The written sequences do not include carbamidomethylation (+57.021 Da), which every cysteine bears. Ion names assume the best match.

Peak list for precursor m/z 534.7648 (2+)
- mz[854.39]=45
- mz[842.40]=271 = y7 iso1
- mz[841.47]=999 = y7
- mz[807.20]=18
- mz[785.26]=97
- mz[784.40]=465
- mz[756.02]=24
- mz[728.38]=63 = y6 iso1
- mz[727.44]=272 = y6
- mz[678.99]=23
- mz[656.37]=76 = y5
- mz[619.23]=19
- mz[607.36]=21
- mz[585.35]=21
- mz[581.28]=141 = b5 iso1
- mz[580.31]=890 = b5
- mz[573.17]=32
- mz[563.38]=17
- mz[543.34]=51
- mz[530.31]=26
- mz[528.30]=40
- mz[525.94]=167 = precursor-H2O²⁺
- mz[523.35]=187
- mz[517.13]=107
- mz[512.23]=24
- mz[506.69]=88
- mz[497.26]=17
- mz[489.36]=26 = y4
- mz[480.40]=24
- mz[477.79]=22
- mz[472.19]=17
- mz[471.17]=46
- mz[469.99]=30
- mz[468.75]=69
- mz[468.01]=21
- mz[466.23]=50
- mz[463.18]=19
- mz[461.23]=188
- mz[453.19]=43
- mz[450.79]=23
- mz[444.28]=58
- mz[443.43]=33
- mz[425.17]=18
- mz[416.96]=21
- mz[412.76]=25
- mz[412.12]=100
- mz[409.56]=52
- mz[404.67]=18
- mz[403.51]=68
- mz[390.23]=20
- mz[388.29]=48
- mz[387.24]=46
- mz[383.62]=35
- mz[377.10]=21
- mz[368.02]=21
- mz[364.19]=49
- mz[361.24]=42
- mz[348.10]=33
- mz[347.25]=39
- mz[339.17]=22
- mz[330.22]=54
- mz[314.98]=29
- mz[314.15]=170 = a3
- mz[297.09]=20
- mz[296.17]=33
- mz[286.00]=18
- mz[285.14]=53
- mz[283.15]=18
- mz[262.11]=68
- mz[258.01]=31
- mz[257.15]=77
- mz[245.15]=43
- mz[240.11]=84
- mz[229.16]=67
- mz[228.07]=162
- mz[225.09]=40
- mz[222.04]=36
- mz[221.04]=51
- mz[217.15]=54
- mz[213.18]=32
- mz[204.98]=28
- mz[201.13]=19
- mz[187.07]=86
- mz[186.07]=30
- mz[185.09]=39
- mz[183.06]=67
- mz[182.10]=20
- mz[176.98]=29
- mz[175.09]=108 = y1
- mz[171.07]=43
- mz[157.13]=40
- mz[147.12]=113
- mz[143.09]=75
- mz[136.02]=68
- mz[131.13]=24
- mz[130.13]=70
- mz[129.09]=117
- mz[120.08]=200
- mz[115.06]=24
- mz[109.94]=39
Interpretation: KVNAS[Phospho]EGKR, probability 95%
PTMs: phosphorylation on S5 | Monoisotopic mass: 1067.5125 Da | Explained intensity: 40% | Backbone bonds with an ion: 5 of 8 | Measured neutral mass: 1067.515 Da

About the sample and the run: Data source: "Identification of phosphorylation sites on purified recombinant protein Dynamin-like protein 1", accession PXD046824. The biological material was derived from Homo sapiens. Sample details: material: purified recombinant Drp1 protein; extract: in-gel trypsin digest. Measured on Orbitrap Fusion. The fragment scans are low resolution (about ±0.5 m/z).